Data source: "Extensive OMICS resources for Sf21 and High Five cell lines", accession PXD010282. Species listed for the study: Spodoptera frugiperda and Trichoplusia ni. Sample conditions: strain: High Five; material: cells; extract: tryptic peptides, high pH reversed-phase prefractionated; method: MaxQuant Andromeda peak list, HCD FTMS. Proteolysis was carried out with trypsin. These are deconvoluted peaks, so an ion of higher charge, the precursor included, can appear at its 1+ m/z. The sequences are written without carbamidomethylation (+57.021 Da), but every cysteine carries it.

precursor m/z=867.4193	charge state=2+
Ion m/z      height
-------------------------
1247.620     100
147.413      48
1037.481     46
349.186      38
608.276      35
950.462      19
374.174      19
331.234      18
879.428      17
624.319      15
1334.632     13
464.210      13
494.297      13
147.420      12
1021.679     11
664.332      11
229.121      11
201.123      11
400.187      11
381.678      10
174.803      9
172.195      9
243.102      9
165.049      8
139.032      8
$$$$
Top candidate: DLGNSPLSANTTVN(+0.98)SSR - 99%
Chemical formula: C69H116N22O30; Calculated monoisotopic mass: 1732.8228 Da; Intensity explained: 57%; Bonds covered: 9 of 16; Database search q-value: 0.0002; Precursor neutral mass: 1732.824 Da; Order taken from the database: D1-L2, G3-N4, P6-L7, N10-T11, T12-V13, S15-R17
Assignments: y3+ +SSR 349.19, y4+ +N(+0.98) 464.21, y6+ +TV 664.33, y8+ +NT 879.43, y9+ +A 950.46, y10+ +S 1037.48, y12+ +PL 1247.62, y12++ 624.32, b2+ +DL 229.12, b4+ +GN 400.19, a2+ 201.12